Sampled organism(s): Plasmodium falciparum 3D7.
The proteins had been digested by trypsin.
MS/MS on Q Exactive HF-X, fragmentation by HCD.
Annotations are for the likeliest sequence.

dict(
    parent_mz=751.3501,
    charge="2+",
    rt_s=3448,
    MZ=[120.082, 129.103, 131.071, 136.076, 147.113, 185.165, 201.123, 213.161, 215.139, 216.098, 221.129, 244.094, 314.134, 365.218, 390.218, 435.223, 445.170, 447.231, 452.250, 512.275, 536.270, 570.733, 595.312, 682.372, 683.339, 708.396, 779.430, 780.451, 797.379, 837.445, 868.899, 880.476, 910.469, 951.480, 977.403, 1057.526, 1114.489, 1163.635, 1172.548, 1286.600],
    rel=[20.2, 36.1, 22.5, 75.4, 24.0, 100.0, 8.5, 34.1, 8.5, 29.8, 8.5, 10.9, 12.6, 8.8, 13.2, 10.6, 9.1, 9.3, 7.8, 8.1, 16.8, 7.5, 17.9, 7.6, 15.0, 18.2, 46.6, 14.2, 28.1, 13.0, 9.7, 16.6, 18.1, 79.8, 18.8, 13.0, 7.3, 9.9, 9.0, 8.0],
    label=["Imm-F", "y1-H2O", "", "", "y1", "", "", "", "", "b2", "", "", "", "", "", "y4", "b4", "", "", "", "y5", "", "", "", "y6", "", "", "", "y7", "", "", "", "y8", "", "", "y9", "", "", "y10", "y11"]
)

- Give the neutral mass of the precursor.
  Neutral mass = 2 × (m/z − 1.00728) = 1500.686 Da.

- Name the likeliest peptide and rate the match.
  TNNDFLNFTNSSK, probability 0.99

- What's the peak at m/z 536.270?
  m/z 536.270 is due to y5, that is, the last 5 residues (TNSSK), charge 1+.

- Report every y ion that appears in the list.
  y1, y4, y5, y6, y7, y8, y9, y10 and y11.

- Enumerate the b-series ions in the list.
  b2 and b4.

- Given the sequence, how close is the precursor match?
  +0.8 ppm, based on a calculated m/z of 751.3495.